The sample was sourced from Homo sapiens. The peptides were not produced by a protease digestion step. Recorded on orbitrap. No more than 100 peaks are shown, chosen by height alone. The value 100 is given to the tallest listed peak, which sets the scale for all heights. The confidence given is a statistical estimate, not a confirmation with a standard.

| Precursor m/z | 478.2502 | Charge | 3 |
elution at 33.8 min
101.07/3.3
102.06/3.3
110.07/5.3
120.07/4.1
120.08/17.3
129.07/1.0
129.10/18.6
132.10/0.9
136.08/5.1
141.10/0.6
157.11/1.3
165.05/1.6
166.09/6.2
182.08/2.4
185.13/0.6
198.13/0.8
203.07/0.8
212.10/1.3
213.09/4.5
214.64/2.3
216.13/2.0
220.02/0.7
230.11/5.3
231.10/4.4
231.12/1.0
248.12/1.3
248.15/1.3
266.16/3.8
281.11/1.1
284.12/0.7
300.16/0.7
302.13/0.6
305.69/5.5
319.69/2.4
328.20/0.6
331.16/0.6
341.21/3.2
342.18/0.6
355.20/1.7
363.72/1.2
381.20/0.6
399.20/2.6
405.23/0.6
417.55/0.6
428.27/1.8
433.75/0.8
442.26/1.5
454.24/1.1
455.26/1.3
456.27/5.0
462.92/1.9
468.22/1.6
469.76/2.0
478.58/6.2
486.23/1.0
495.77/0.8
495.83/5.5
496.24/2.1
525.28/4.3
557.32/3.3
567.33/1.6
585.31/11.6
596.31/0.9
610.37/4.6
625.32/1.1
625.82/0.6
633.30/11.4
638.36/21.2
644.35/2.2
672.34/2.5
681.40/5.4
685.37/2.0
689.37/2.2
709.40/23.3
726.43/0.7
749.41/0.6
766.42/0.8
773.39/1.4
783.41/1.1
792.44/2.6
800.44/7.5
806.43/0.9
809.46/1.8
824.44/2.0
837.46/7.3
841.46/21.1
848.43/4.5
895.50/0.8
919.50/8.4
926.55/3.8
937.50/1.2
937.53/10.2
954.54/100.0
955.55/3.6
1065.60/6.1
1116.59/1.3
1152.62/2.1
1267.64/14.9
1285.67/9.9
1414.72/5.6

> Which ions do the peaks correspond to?
166.09 (y1+ +F) | 281.11 (y2+ +D) | 496.24 (y4+ +KS) | 633.30 (y5+ +H) | 381.20 (y6++ +K) | 848.43 (y7+ +S) | 456.27 (b3+ +RWI) | 585.31 (b4+ +E) | 672.34 (b5+ +S) | 800.44 (b6+ +K) | 937.50 (b7+ +H) | 1065.60 (b8+ +K) | 1152.62 (b9+ +S) | 1267.64 (b10+ +D) | 783.41 (b6-NH3+) | 625.32 (b10-H2O++) | 625.82 (b10-NH3++) | 428.27 (a3+) | 557.32 (a4+) | 644.35 (a5+) | 331.16 (int KSD) | 468.22 (int HKSD) | 102.06 (E immonium) | 110.07 (H immonium) | 120.08 (F immonium)

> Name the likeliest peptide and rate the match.
RWIESKHKSDF
Posterior probability: 99%

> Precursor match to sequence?
Calculated m/z: 478.2492; error: +2.0 ppm.

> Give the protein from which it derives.
Calreticulin (CALR, P27797), residues 36 to 46.

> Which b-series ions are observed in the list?
b3, b4, b5, b6, b7, b8, b9 and b10.